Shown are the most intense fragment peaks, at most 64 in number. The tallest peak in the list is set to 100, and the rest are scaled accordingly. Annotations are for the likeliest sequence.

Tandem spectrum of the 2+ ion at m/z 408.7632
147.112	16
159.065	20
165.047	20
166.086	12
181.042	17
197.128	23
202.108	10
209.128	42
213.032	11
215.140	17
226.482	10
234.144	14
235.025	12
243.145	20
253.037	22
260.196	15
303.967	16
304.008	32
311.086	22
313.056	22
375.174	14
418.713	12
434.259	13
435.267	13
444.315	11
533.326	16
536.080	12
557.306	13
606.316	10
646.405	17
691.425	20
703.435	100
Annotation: 147.112 [y1]; 234.144 [y2]; 434.259 [y4]; 533.326 [y5]; 646.405 [y6]; 703.435 [y7]
Matches: {"IGLVSISK": "secure, 99%"}
PTMs: none; Intensity explained: 28%; Bond coverage: 6 of 7

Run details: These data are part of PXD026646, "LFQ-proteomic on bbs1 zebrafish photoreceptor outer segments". Sampled organism(s): Danio rerio. Outer segments isolated from dissected retinae, sucrose gradient enrichment, iST kit digestion (trypsin), iRT spike-in; nanoLC C18 (M-Class) on Q Exactive HF-X, DDA top20 HCD, label-free quantification. Sample conditions: material: photoreceptor outer segments (retina); genotype: bbs1 knockout; time: adult, 5 months; extract: sucrose gradient enriched outer segments. Proteins were digested with trypsin. Fragmentation by HCD.